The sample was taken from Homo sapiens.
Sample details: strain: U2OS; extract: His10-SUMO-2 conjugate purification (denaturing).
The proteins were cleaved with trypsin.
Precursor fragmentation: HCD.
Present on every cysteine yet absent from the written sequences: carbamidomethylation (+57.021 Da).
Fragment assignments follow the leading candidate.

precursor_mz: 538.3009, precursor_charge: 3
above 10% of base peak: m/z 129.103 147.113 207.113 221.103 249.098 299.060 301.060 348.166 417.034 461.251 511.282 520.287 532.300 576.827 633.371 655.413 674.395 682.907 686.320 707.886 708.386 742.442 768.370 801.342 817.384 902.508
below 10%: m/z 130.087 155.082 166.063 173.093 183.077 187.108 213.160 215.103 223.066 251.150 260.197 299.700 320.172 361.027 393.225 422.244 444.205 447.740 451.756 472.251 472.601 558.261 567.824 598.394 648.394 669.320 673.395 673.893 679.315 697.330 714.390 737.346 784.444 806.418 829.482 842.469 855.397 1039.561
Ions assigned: 129.103 y1-H2O, 130.087 y1-NH3, 147.113 y1, 213.160 internal VL, 221.103 a2, 249.098 b2, 251.150 internal IH, 260.197 y2, 320.172 a3, 348.166 b3, 451.756 y7++, 461.251 b4, 511.282 y8-H2O++, 520.287 y8++, 532.300 parent-H2O+++, 567.824 y9-H2O++, 576.827 y9++, 633.371 y10++, 673.395 y5, 673.893 y11-H2O++, 674.395 y11-NH3++, 682.907 y11++, 902.508 y7, 1039.561 y8
Proposed peptides:
* [Gln->pyro-Glu]-QHVLIHTQERQIK (99%)
Error: -2.3 ppm | Bonds covered: 8 of 12 | Protein's organism: Homo sapiens | Precursor neutral mass: 1611.881 Da